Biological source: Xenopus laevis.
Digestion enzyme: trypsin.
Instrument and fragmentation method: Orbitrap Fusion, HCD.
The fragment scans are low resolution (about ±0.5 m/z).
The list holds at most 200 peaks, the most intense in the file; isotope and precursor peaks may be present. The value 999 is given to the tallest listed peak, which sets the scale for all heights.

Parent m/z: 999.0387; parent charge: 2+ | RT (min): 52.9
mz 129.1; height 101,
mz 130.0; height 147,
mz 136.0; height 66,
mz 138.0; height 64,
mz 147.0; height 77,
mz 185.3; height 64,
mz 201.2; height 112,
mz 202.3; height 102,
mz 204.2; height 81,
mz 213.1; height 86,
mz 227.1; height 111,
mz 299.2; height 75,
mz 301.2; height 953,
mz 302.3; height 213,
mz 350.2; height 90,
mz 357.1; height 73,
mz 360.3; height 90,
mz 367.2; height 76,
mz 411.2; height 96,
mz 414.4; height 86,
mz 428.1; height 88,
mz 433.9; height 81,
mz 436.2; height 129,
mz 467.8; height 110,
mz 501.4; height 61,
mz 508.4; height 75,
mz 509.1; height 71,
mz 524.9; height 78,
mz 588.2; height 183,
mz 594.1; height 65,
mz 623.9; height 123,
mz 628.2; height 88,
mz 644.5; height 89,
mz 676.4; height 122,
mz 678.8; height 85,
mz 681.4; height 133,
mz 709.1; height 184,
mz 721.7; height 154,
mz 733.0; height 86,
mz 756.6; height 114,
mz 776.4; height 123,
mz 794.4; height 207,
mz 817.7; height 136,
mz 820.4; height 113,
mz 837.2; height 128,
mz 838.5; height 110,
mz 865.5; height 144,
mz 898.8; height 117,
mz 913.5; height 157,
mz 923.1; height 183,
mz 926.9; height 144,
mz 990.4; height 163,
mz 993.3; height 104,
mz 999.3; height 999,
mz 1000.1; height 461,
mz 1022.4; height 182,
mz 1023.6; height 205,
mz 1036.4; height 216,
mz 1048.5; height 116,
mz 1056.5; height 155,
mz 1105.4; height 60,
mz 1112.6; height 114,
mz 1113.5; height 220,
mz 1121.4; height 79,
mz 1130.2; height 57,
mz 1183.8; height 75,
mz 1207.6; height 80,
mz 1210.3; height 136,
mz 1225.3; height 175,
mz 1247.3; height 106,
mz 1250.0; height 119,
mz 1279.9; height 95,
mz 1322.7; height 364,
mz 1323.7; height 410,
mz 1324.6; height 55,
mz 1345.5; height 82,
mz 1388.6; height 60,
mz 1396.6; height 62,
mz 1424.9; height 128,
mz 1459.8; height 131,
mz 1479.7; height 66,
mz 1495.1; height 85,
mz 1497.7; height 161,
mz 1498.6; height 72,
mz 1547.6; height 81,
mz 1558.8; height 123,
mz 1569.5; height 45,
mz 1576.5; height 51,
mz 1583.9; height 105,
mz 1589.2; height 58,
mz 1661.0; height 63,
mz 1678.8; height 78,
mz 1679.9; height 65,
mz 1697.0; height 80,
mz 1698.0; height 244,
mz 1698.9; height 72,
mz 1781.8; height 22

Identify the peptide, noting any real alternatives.
1) SLASSQTPIPYHTISIPGK | high, 99%

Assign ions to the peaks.
y3 (301.2), y12 (1322.7), y1-NH3 (130.0), y14++ (776.4), y10 (1112.6), b2 (201.2), b15 (1583.9), y1-H2O (129.1), b5-H2O (428.1), y4 (414.4), y2 (204.2), y11-H2O (1207.6), b16 (1697.0), b16-H2O (1678.8), y1 (147.0), y9++ (508.4), Imm-Y (136.0), b14-NH3 (1479.7), y5 (501.4)

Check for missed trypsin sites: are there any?
No site was missed.

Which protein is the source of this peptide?
Treacher Collins-Franceschetti syndrome 1 S homeolog isoform X1 (tcof1.S, A0A8J0UYA2), residues 829 to 847 (other genes whose proteins hold it: 1).

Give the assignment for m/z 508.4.
The m/z 508.4 peak is y9++, meaning the last 9 residues (YHTISIPGK), charge 2+.